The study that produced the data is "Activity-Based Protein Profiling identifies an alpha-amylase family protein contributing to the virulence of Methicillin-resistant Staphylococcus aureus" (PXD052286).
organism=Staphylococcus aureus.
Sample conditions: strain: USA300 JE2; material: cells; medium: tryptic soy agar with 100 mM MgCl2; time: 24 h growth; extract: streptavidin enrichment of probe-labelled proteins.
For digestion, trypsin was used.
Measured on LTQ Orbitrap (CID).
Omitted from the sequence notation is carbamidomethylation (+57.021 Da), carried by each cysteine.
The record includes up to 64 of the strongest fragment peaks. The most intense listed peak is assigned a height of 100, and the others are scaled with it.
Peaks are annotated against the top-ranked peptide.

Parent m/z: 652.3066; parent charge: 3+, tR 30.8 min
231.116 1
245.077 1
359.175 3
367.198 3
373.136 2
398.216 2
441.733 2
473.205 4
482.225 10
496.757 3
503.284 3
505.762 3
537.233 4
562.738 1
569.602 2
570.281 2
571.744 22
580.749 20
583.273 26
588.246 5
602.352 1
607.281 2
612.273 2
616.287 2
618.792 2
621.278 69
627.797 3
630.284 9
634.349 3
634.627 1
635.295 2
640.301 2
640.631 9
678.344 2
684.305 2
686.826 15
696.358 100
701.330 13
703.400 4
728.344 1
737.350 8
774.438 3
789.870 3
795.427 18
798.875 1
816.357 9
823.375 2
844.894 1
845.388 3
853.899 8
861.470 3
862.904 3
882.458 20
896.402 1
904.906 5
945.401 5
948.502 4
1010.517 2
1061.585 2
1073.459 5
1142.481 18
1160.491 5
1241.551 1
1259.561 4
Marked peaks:
y3 367.20
y4 482.23
y5 583.27
y6 696.36
y7 795.43
y7++ 398.22
y8 882.46
y8++ 441.73
y9 1010.52
y9++ 505.76
y10++ 570.28
y11++ 627.80
y14++ 798.88
y15++ 862.90
b2 231.12
b3 359.18
b5 588.25
b6 701.33
b7 816.36
b8 945.40
b9 1073.46
b10 1160.49
b11 1259.56
y6-H2O 678.34
y9-H2O++ 496.76
y11-H2O++ 618.79
y14-H2O++ 789.87
y15-H2O++ 853.90
b6-NH3 684.31
b10-H2O 1142.48
b11-H2O 1241.55
int(DE) 245.08
int(DEQ) 373.14
Interpretation: MVQNDLDEQSVITDGYK (99%)
Molecular formula: C82H131N21O32S
Theoretical neutral mass: 1953.8990 Da
Explained intensity: 58%
Cleavages seen: 12 of 16
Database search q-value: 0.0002
Protein: Pyruvate carboxylase (pycA, A0A0H3JRU9)
Organism: Staphylococcus aureus
Observed mass: 1953.898 Da